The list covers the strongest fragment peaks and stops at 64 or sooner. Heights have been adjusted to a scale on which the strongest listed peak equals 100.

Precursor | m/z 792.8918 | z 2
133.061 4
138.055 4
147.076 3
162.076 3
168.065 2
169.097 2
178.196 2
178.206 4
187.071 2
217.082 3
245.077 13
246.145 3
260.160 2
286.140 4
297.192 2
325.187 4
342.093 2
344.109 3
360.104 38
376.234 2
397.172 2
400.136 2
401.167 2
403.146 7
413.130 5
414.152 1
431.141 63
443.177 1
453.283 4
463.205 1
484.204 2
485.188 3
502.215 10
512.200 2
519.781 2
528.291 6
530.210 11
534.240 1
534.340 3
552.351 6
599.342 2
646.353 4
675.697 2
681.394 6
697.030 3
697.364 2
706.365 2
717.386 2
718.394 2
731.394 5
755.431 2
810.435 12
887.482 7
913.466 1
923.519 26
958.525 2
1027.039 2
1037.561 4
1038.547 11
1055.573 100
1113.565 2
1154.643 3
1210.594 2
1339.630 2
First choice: DEDAVPAGVKVEEIN, probability 50% / DEDAVPAGVKVEELN, probability 50%
The sequence fits with Ile and with Leu.
Identified fragments (top candidate):
y10: 1055.573
b4: 431.141
b3: 360.104
b2: 245.077
y10-NH3: 1038.547
b5: 530.210
a5: 502.215
y8: 887.482
a4: 403.146
y10^2: 528.291
internal PAGVKV: 552.351
y6: 731.394
b4-H2O: 413.130
internal VPAG: 325.187
internal DAV: 286.140
y10-H2O: 1037.561
y1: 133.061
internal PAGVK: 453.283
a2: 217.082
y11: 1154.643
y2: 246.145
internal DA: 187.071
b13: 1339.630
b5-H2O: 512.200
y9: 958.525
b3-H2O: 342.093
internal PA: 169.097
b12: 1210.594
y10-NH3^2: 519.781

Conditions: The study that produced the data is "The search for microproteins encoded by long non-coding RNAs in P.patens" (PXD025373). This one is from Physcomitrium patens. Peptidomic mass spectrometry of the moss Physcomitrella patens was used to validate translation of small open reading frames predicted in long non-coding RNAs. Endogenous peptide extraction as described previously; LC-MS/MS on a Q Exactive HF. The sample: material: gametophore; extract: endogenous peptides. The analysis was done without digesting the sample with a protease. Fragmentation: HCD; instrument: Q Exactive HF.